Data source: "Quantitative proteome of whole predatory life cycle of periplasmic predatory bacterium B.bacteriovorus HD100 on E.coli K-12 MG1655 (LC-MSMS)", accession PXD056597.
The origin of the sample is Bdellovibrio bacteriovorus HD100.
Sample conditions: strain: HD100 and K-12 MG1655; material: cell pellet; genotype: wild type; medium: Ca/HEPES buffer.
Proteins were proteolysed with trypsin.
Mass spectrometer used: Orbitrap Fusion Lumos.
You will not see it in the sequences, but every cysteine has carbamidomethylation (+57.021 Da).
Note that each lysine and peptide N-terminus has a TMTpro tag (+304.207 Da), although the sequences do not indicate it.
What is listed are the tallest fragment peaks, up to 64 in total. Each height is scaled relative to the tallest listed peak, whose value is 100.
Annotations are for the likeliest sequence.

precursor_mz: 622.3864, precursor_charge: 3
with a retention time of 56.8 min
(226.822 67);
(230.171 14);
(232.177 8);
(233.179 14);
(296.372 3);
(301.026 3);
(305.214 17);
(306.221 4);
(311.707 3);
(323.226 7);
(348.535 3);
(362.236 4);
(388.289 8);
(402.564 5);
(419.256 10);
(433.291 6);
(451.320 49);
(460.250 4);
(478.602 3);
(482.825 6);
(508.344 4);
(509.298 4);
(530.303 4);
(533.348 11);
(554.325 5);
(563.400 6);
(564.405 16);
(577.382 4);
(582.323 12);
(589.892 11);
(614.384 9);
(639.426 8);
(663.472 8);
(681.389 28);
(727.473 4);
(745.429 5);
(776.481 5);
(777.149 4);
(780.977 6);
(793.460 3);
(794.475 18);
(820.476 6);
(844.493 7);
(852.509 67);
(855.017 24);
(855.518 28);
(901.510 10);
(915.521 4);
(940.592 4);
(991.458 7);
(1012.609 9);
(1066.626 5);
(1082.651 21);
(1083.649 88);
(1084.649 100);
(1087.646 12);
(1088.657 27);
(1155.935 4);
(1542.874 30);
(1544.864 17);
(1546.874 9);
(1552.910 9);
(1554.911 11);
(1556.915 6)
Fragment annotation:
305.214	intact tag
433.291	b2(2+)
460.250	y4
482.825	b3(2+)
533.348	b4(2+)
589.892	b5(2+)
639.426	b6(2+)
901.510	y8
Proposed peptide: QKVTLVQGIDR (fairly confident, 90%)
Modifications: only the fixed ones
Molecular formula: C70[13C]14H147N19[15N]4O23
Calculated mass: 1864.1391 Da
Precursor error: -0.9 ppm
Share of listed intensity explained: 8%
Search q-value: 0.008
Stretches of unproven order: Q1-K2, G8-R11